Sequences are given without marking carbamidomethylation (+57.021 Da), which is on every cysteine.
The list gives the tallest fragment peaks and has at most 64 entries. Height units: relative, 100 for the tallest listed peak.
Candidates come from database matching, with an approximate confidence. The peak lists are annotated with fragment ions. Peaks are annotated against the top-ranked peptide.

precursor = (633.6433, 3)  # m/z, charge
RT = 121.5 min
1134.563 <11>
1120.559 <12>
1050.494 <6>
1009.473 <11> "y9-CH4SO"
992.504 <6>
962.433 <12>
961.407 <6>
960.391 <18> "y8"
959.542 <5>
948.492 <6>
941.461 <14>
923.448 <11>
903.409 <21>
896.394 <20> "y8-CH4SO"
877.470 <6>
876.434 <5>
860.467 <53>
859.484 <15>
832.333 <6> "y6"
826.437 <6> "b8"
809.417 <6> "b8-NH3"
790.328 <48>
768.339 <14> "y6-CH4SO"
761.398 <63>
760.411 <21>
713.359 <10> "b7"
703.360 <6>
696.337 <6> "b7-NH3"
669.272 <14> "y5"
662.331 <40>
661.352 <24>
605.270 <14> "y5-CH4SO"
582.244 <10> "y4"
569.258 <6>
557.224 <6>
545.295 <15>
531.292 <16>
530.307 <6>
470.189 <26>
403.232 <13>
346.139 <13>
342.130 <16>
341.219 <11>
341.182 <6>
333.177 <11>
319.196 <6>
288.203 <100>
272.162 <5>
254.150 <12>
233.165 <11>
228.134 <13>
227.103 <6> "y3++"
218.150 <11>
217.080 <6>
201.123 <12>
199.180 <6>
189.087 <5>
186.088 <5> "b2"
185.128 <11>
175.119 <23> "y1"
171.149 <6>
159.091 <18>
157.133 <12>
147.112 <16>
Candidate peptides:
  GQTGQQLLLGAYSEM[+15.9949]MR (prob. 45%)
  GQTGQQLLLGAYSEMM[+15.9949]R (prob. 40%)
Too few site-determining ions to place the modification firmly.
Neutral mass: 1897.908 Da

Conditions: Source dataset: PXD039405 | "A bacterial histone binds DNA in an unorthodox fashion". Sample conditions: organism: Bdellovibrio bacteriovorus; material: cells; extract: whole cell extract; method: Q Exactive, HCD, 120 min gradient. Digestion enzyme: trypsin. Acquired with HCD fragmentation.